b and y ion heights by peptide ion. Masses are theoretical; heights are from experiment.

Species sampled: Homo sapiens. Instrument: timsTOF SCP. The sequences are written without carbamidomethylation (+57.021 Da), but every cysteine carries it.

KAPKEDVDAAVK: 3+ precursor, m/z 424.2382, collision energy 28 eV
246.181 67 y2+
297.192 60 b3+
317.218 100 y3+
335.182 88 b6++
388.255 31 y4+
423.714 81 y8++
425.287 44 b4+
442.230 90 b8++
477.748 70 b9++
487.761 78 y9++
503.282 65 y5+
536.288 57 y10++
554.330 29 b5+
571.806 76 y11++
602.351 45 y6+
669.357 25 b6+
717.378 97 y7+
768.425 31 b7+
846.420 55 y8+
883.452 37 b8+
954.489 24 b9+
974.515 16 y9+
1025.526 42 b10+

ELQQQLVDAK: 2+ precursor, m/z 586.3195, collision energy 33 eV
218.150 45 y2+
333.177 100 y3+
371.193 45 b3+
432.245 54 y4+
545.329 85 y5+
627.310 45 b5+
673.388 65 y6+
740.394 28 b6+
801.446 43 y7+
929.505 78 y8+

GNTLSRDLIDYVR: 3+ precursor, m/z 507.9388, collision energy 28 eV
273.119 23 b3+
274.187 21 y2+
437.251 51 y3+
525.291 55 y8++
552.278 100 y4+
568.807 70 y9++
625.349 34 y10++
665.362 29 y5+
675.872 44 y11++
744.363 63 b7+
778.446 16 y6+
857.448 22 b8+
893.473 29 y7+

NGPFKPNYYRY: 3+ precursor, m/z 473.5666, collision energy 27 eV
338.182 38 y2+
438.206 100 y6++
501.246 52 y3+
502.253 87 y7++
575.788 77 y8++
624.314 80 y9++
652.825 48 y10++
664.309 35 y4+
755.383 56 b7+
778.352 56 y5+
875.405 78 y6+
1003.500 64 y7+
1150.568 30 y8+

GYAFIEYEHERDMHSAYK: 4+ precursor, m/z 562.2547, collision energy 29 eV
221.092 8 b2+
292.129 29 b3+
303.156 19 y5++
310.176 14 y2+
368.676 12 y6++
381.213 15 y3+
426.189 14 y7++
439.198 16 b4+
468.245 34 y4+
504.240 27 y8++
568.761 15 y9++
605.304 43 y5+
637.291 54 y10++
681.324 12 b6+
701.812 17 y11++
736.345 17 y6+
783.344 79 y12++
844.388 10 b7+
847.865 100 y13++
851.372 10 y7+
904.407 33 y14++
933.399 15 b15++
968.918 11 b16++
977.941 14 y15++
1007.473 11 y8+
1013.460 3 y16++
1136.515 9 y9+
1273.574 8 y10+

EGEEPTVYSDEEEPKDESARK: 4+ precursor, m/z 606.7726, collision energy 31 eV
445.157 74 b4+
461.283 68 y4+
590.326 27 y5+
643.257 70 b6+
705.353 82 y6+
716.831 67 y12++
742.325 67 b7+
760.347 100 y13++
841.879 66 y14++
941.937 50 y16++

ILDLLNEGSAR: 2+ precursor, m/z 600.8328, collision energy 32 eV
333.188 21 y3+
342.202 68 b3+
390.210 64 y4+
455.286 26 b4+
519.252 33 y5+
633.295 100 y6+
746.379 83 y7+
859.463 30 y8+
974.490 92 y9+
1087.574 31 y10+

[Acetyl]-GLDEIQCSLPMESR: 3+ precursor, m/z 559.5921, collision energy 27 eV
554.250 100 y9++
610.792 81 y10++
675.313 32 y11++
732.371 30 y6+

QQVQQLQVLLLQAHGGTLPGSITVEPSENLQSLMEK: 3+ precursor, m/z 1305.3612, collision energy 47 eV
356.193 13 b3+
407.196 66 y3+
607.312 100 y5+
612.310 94 b5+
979.991 70 y18++
1099.108 13 b21++
1275.625 54 y11+
1595.345 75 y30++

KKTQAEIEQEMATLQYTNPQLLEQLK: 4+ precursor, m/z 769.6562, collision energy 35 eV
388.255 34 y3+
484.792 92 y8++
541.814 65 y9++
630.382 78 y5+
686.383 51 b6+
694.348 64 b12++
743.466 44 y6+
799.467 42 b7+
865.443 80 b15++
946.975 89 b16++
968.578 44 y8+
1054.520 100 b18++

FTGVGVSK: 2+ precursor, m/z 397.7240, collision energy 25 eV
234.145 32 y2+
390.235 72 y4+
489.303 29 y5+
546.325 100 y6+
647.372 66 y7+

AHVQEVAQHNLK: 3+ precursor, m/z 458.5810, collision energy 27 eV
209.103 13 b2+
256.153 20 y4++
260.197 24 y2+
283.140 25 b5++
308.172 55 b3+
320.182 21 y5++
332.674 17 b6++
355.701 28 y6++
368.193 24 b7++
374.240 33 y3+
405.235 25 y7++
436.230 76 b4+
469.756 18 y8++
500.752 33 b9++
511.299 57 y4+
533.786 24 y9++
557.773 26 b10++
565.273 100 b5+
583.320 22 y10++
614.315 8 b11++
639.357 43 y5+
651.849 14 y11++
664.341 32 b6+
710.394 80 y6+
735.378 11 b7+
809.463 7 y7+
863.437 12 b8+
938.505 10 y8+
1066.564 10 y9+

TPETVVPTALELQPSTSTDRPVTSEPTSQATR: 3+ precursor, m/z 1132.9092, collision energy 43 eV
328.150 54 b3+
528.266 52 b5+
539.262 60 y10++
627.335 100 b6+
724.388 34 b7+
825.435 19 b8+
896.472 17 b9+
1009.493 51 y19++
1062.545 38 b20++
1130.064 35 y21++
1251.128 62 y23++
1251.683 54 b12+
1385.696 6 y26++
1435.230 33 y27++